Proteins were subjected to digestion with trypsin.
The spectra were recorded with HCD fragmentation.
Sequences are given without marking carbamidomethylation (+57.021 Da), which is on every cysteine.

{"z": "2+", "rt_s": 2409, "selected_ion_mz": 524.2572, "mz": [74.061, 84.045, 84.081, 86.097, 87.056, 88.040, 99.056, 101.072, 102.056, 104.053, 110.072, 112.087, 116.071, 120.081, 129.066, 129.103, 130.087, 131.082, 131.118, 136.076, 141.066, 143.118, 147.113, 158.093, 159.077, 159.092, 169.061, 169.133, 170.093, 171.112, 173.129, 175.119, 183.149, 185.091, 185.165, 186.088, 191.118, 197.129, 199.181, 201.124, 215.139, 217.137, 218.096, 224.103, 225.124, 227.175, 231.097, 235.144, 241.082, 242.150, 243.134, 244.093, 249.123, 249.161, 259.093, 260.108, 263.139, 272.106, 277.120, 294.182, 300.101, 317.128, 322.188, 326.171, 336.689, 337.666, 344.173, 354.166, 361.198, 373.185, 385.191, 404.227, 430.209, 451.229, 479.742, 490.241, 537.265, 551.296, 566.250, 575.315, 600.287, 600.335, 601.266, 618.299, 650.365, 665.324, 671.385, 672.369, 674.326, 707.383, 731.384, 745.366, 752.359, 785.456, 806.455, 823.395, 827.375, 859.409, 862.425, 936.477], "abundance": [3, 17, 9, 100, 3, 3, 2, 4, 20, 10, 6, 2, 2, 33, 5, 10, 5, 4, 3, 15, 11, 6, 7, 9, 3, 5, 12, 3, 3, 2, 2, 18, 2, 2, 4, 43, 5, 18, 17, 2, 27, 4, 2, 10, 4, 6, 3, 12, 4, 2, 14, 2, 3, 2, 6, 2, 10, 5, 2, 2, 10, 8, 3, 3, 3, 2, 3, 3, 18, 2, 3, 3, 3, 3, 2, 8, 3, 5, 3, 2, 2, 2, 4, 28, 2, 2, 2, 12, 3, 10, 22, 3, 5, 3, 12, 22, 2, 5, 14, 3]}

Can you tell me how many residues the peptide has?
Peptide length = 8 residues.

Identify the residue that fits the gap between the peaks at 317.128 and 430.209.
The gap equals 113.081 and corresponds to leucine or isoleucine (L/I), which has a residue mass of 113.084.

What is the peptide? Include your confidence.
ANMLQEWR
Estimated probability: 99%

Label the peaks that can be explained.
86.097 Imm-L/I, 186.088 b2, 618.299 y4, 731.384 y5, 102.056 Imm-E, 175.119 y1, 361.198 y2, 84.045 Imm-E-18, 862.425 y6, 169.061 b2-17, 104.053 Imm-M, 300.101 b3-17, 158.093 a2, 490.241 y3, 317.128 b3, 159.092 Imm-W, 101.072 Imm-Q, 87.056 Imm-N, 430.209 b4, 344.173 y2-17, 112.087 Imm-R-17, 600.287 y4-18
Probable second peptide in the scan: LEVGVFTQR (2+), giving 243.134 b2, 404.227 y3, 551.296 y4, 650.365 y5, 707.383 y6, 806.455 y7